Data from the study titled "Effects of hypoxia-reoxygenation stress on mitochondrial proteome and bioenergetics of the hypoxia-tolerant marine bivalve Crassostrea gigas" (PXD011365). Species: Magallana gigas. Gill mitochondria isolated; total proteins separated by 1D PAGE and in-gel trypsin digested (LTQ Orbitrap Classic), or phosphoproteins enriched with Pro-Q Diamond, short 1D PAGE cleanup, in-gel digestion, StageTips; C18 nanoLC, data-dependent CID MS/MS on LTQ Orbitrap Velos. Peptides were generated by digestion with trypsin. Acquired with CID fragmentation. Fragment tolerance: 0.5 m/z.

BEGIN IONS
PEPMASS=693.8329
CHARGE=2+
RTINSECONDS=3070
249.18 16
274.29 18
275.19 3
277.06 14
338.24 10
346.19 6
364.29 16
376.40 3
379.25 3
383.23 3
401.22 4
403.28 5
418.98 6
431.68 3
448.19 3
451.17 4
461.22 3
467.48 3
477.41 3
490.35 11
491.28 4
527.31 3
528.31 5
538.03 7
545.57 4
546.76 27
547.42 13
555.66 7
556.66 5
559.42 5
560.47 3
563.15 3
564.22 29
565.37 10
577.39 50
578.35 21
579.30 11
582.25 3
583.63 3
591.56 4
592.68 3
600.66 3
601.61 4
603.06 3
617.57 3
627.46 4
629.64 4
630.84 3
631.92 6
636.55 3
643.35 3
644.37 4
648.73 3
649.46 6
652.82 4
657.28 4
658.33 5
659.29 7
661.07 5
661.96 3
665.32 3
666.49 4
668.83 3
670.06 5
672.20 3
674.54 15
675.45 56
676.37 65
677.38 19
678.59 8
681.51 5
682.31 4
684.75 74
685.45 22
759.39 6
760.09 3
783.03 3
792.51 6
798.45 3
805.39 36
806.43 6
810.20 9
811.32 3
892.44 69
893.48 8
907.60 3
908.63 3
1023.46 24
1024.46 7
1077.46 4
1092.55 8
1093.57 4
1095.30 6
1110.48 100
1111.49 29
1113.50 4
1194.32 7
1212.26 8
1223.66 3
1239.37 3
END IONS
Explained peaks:
ion	m/z
y2+ +VR	274.29
y4+ +SE	490.35
y5+ +S	577.39
y7+ +LD	805.39
y8+ +S	892.44
y9+ +M	1023.46
y10+ +S	1110.48
y11+ +L	1223.66
b2+ +YL	277.06
b3+ +S	364.29
b5+ +MS	582.25
b7+ +LD	810.20
b10+ +SSE	1113.50
y10-H2O+	1092.55
y10-H2O++	546.76
b3-H2O+	346.19
b5-H2O+	564.22
a2+	249.18
prec-H2O++	684.75
y4+ iso1	491.28
b5-H2O+ iso1	565.37
y5+ iso1	578.35
y7+ iso1	806.43
b7+ iso1	811.32
y8+ iso1	893.48
y9+ iso1	1024.46
y10+ iso1	1111.49
Rank 1: YLSMSLDSSEVR - firm
Chemical formula: C58H95N15O22S
Theoretical neutral mass: 1385.6497 Da
Mass error: +1.1 ppm
Share of listed intensity explained: 56%
Cleavages seen: 8 of 11
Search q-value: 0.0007
Species: Magallana gigas
Stretches of unproven order: L6-D7, S9-E10, V11-R12